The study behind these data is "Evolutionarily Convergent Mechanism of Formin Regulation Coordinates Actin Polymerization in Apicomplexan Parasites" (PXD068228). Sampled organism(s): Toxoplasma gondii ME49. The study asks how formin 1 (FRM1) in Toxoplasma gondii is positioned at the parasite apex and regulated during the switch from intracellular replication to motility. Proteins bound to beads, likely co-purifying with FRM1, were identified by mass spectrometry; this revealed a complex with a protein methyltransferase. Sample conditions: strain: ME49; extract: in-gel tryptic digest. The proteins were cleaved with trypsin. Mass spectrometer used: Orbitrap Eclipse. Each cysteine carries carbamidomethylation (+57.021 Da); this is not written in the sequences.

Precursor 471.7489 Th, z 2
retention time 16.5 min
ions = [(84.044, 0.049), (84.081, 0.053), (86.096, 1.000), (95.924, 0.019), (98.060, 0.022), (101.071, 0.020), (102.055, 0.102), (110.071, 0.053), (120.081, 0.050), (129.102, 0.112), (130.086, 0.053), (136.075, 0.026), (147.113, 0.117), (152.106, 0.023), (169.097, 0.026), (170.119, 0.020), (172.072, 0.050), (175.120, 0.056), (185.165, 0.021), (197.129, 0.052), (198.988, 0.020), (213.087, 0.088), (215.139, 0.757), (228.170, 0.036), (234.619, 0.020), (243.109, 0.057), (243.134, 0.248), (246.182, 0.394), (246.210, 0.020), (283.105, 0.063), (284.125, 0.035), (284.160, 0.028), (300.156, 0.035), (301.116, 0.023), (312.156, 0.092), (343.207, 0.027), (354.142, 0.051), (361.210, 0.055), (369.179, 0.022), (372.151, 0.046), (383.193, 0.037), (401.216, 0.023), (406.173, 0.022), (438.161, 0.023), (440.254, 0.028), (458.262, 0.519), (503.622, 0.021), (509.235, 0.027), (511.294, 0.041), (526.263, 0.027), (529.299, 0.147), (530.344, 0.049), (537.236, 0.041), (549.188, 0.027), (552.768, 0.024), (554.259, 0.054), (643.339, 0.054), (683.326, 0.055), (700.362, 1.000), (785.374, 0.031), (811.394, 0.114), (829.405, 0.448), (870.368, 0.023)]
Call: LEGNAPDVK
Reliability: very high
Modified residues: none | Monoisotopic mass: 941.4818 Da | Protein match: Pyridine nucleotide-disulfide oxidoreductase domain-containing protein (TGME49_207620, A0A125YZL8) | Position in protein: 322-330 | Species: Toxoplasma gondii | Neutral mass: 941.483 Da | Stretches of unproven order: none
Ion assignments: y1 at 147.113 | y2 at 246.182 | y3 at 361.210 | y4 at 458.262 | y5 at 529.299 | y6 at 643.339 | y7 at 700.362 | y8 at 829.405 | b2 at 243.134 | b3 at 300.156 | y1-H2O at 129.102 | y1-NH3 at 130.086 | y2-H2O at 228.170 | y4-H2O at 440.254 | y8-H2O at 811.394 | a2 at 215.139 | internal-AP at 169.097 | internal-GN at 172.072 | internal-PD at 213.087 | internal-GNA at 243.109 | internal-EGN-H2O at 283.105 | internal-APD at 284.125 | internal-EGN at 301.116 | internal-PDV at 312.156 | internal-EGNA at 372.151 | internal-APDV at 383.193 | immonium E-H2O at 84.044 | immonium K-NH3 at 84.081 | immonium L/I at 86.096 | immonium E at 102.055